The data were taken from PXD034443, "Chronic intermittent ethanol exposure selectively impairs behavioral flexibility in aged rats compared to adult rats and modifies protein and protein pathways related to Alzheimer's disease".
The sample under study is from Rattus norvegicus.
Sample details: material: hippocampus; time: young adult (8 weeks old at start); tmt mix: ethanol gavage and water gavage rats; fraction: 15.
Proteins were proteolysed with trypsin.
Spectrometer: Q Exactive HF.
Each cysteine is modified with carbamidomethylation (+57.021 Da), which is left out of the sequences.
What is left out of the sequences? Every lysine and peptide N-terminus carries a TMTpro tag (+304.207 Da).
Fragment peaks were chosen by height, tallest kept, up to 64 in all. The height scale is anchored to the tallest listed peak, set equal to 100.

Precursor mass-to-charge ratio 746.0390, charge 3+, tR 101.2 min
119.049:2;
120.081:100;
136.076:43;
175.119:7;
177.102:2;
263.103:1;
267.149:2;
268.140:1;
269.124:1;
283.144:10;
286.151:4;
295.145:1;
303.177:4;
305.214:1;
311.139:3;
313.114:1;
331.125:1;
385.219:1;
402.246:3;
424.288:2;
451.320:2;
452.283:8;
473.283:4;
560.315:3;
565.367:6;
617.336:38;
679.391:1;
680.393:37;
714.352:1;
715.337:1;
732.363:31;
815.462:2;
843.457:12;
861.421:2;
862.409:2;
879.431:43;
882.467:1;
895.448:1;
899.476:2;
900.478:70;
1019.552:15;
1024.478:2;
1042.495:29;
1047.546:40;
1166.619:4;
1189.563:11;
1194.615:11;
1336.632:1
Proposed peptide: FLDYGFFYFDGSAVQR (near certain)
Modified residues: only the fixed ones
Theoretical neutral mass: 2235.0961 Da
Precursor mass error: -0.4 ppm
Intensity explained: 98%
Bonds covered: 15 of 15
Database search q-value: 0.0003
From protein: Synaptojanin-1 (Synj1, Q62910)
Residues: 358-373
Protein's organism: Rattus norvegicus
Order not shown by the fragments: none
Peak identities:
120.081 → imm(F)
136.076 → imm(Y)
175.119 → y1
263.103 → int(FD)
267.149 → int(FF-CO)
283.144 → int(FY-CO)
286.151 → y2-NH3
295.145 → int(FF)
303.177 → y2
305.214 → cleaved tag
311.139 → int(FY)
331.125 → int(DGSA)
385.219 → y3-NH3
402.246 → y3
424.288 → a1
452.283 → b1
473.283 → y4
560.315 → y5
565.367 → b2
617.336 → y6
680.393 → b3
714.352 → y7-H2O
715.337 → y7-NH3
732.363 → y7
815.462 → a4
843.457 → b4
861.421 → y8-H2O
862.409 → y8-NH3
879.431 → y8
882.467 → b5-H2O
900.478 → b5
1019.552 → a6
1024.478 → y9-H2O
1042.495 → y9
1047.546 → b6
1166.619 → a7
1189.563 → y10
1194.615 → b7
1336.632 → y11